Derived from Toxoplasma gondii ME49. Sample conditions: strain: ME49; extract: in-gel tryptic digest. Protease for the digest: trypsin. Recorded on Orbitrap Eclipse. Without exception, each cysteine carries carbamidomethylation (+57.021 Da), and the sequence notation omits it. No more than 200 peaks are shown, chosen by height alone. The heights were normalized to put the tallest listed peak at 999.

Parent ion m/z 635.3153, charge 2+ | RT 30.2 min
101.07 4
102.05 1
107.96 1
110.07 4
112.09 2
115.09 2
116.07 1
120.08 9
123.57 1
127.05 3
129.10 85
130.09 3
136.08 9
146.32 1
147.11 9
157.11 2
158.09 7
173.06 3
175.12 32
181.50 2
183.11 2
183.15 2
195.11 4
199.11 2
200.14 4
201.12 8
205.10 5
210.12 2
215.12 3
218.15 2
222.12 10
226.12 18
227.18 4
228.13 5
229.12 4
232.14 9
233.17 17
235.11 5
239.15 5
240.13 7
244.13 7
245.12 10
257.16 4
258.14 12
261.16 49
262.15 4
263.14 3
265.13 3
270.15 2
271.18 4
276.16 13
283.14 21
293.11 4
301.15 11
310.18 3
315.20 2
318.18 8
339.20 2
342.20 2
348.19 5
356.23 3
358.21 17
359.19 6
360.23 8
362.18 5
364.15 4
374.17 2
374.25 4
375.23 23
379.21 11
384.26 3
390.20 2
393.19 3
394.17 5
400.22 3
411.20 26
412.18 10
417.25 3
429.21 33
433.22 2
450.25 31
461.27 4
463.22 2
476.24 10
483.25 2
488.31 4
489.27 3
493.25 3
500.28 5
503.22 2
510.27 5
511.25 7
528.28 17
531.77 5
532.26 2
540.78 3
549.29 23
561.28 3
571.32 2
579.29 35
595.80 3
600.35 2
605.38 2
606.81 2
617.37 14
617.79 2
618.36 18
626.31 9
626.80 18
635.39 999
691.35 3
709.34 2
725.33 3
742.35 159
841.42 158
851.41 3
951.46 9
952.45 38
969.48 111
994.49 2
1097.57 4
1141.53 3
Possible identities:
#1 GDKQVYEAFGR	almost certain
Mods: none; Calculated monoisotopic mass: 1268.6149 Da; Precursor error: +0.9 ppm; Share of listed intensity explained: 38%; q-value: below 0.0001; Protein's organism: Toxoplasma gondii; Precursor neutral mass: 1268.616 Da
Assignments:
* 175.12 = y1
* 232.14 = y2
* 379.21 = y3
* 450.25 = y4
* 579.29 = y5
* 742.35 = y6
* 841.42 = y7
* 969.48 = y8
* 1097.57 = y9
* 549.29 = y9²⁺
* 606.81 = y10²⁺
* 173.06 = b2
* 301.15 = b3
* 429.21 = b4
* 528.28 = b5
* 691.35 = b6
* 157.11 = y1-H2O
* 158.09 = y1-NH3
* 215.12 = y2-NH3
* 362.18 = y3-NH3
* 433.22 = y4-NH3
* 561.28 = y5-H2O
* 725.33 = y6-NH3
* 951.46 = y8-H2O
* 952.45 = y8-NH3
* 476.24 = y8-H2O²⁺
* 540.78 = y9-NH3²⁺
* 283.14 = b3-H2O
* 411.20 = b4-H2O
* 412.18 = b4-NH3
* 510.27 = b5-H2O
* 511.25 = b5-NH3
* 500.28 = a5
* 626.31 = precursor-H2O²⁺
* 626.80 = precursor-NH3²⁺
* 200.14 = int(QV-CO)
* 205.10 = int(FG)
* 228.13 = int(QV)
* 244.13 = int(DK)
* 257.16 = int(KQ)
* 263.14 = int(VY)
* 293.11 = int(YE)
* 356.23 = int(KQV)
* 364.15 = int(YEA)
* 463.22 = int(VYEA)
* 101.07 = Q immonium
* 102.05 = E immonium
* 112.09 = R-NH3 immonium
* 120.08 = F immonium
* 136.08 = Y immonium